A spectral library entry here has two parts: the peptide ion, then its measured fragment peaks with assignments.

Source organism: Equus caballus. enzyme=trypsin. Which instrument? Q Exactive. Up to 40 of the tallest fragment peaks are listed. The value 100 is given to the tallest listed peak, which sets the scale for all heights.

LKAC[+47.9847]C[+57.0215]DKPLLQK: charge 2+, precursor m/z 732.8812
(101.071 4) [immonium Q]
(129.102 100) [y1-H2O]
(130.086 10) [y1-NH3]
(131.118 3)
(136.076 4)
(147.113 13) [y1]
(183.149 6) [int(PL-CO)]
(197.165 3)
(200.139 3) [int(KA)]
(210.124 3)
(211.144 10) [int(PL)]
(228.134 9)
(239.150 4)
(240.134 5)
(242.150 5) [int(LQ)]
(242.186 17) [b2]
(249.159 4)
(257.161 12) [y2-H2O]
(258.145 21) [y2-NH3]
(275.171 13) [y2]
(295.213 3) [b3-H2O]
(313.223 9) [b3]
(324.228 9) [int(PLL)]
(356.265 14)
(388.255 10) [y3]
(452.287 5) [int(PLLQ)]
(452.323 3) [int(KPLL)]
(481.244 3)
(498.095 4) [int(AC[+47.9847]C[+57.0215]D)]
(516.297 3)
(542.276 4)
(580.382 3)
(581.363 4) [y5-NH3]
(598.392 36) [y5]
(626.192 5)
(726.486 9) [y6]
(739.276 6) [b6]
(841.515 5) [y7]
(1001.543 5) [y8]
(1223.575 3) [y10]
Estimated confidence: very likely